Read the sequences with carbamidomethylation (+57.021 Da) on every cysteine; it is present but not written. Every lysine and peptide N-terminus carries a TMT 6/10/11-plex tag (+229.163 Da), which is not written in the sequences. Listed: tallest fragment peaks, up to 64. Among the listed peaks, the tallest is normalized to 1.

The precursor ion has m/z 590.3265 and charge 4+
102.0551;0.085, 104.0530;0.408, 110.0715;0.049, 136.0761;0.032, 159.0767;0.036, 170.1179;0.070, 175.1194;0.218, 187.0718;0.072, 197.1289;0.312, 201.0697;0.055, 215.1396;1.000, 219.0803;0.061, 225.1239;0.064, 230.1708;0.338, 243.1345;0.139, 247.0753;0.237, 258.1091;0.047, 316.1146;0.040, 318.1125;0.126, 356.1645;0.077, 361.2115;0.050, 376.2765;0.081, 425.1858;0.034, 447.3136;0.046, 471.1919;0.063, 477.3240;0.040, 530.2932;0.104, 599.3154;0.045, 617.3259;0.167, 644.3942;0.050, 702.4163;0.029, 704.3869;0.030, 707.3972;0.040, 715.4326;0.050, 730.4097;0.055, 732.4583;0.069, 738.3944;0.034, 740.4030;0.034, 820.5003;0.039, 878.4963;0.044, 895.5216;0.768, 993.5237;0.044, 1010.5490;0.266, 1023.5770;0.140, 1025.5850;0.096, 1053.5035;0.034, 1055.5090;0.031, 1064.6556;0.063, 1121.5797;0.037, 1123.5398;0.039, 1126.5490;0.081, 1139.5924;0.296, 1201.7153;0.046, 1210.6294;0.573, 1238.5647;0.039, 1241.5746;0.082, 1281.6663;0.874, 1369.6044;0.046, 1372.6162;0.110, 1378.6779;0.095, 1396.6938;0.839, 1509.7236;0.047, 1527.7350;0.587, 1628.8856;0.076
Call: WNSLPSENHKEMAK (0.90)
Calculated mass: 2357.2770 Da
Precursor mass error: -0.1 ppm
Organism: Homo sapiens
Observed mass: 2357.277 Da
Residues the ladder does not order: W1-N2, P5-N8, E11-M12
Marked peaks: immonium E = 102.0551, immonium M = 104.0530, immonium H = 110.0715, tag ion = 230.1708, y1+ = 376.2765, y2+ = 447.3136, b2+ = 530.2932, b3-H2O+ = 599.3154, b3+ = 617.3259, a4+ = 702.4163, y4+ = 707.3972, b4+ = 730.4097, y5+ = 1064.6556, y6+ = 1201.7153, y10+ = 1628.8856

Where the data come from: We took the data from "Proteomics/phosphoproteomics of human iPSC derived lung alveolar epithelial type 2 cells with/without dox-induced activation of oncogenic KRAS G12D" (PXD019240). Sampled organism(s): Homo sapiens. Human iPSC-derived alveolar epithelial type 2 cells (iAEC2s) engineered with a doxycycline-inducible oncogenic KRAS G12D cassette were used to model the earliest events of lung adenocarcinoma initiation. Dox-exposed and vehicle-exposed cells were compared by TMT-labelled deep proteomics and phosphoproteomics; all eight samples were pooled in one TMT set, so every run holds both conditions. Sample details: strain: iPSC line with NKX2-1 GFP and SFTPC tdTomato reporters; material: iPSC-derived alveolar epithelial type 2 cells; genotype: doxycycline-inducible KRAS G12D in AAVS1; extract: whole proteome; tmt mix: doxycycline vs vehicle. The peptides result from digestion with trypsin. The experiment used Q Exactive HF-X as its mass spectrometer. Fragments with a clear isotope pattern were recalculated as singly charged ions.